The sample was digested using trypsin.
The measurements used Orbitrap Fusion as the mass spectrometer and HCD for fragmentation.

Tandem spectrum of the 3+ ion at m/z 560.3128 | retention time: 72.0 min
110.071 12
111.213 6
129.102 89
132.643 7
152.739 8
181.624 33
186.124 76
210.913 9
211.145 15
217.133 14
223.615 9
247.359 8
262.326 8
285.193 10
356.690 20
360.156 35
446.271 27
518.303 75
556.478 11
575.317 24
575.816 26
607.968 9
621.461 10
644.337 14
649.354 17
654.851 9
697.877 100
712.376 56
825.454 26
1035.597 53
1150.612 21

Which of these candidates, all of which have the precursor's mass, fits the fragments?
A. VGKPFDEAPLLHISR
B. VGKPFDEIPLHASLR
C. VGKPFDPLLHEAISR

VGKPFDPLLHEAISR, candidate C.

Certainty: very strong
Matched peaks:
H immonium	110.07
a2	129.10
int. GK	186.12
int. PL	211.15
b3	285.19
y6 2+	356.69
int. PFD	360.16
y4	446.27
y9 2+	518.30
y5	575.32
y10 2+	575.82
b6	644.34
y11 2+	649.35
y12 2+	697.88
y6	712.38
y7	825.45
y9	1035.60
y10	1150.61